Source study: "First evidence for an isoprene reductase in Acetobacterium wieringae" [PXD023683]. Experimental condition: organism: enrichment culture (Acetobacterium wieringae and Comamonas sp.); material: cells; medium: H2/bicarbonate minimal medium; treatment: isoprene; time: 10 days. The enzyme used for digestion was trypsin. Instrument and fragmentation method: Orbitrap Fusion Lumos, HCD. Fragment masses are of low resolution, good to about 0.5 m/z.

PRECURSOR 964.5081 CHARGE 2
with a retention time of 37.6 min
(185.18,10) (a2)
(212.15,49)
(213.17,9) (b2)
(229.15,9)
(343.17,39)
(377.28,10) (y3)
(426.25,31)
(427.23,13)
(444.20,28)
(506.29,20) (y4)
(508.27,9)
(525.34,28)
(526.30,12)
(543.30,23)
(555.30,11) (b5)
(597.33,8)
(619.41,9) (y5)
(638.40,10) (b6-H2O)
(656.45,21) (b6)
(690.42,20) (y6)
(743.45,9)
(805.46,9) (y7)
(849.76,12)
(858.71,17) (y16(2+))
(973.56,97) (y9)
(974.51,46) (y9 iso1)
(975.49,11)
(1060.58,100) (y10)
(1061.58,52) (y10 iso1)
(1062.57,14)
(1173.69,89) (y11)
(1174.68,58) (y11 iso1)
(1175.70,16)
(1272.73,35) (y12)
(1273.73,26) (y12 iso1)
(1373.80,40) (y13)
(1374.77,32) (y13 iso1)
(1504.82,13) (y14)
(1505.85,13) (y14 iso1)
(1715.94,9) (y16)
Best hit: VLPNMTVLSPADAIETEK
Assignment confidence: secure, 99%
Molecular formula: C84H142N20O29S
Calculated mass: 1926.9972 Da
Intensity explained: 71%
Bonds covered: 12 of 17
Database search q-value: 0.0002
Precursor neutral mass: 1927.002 Da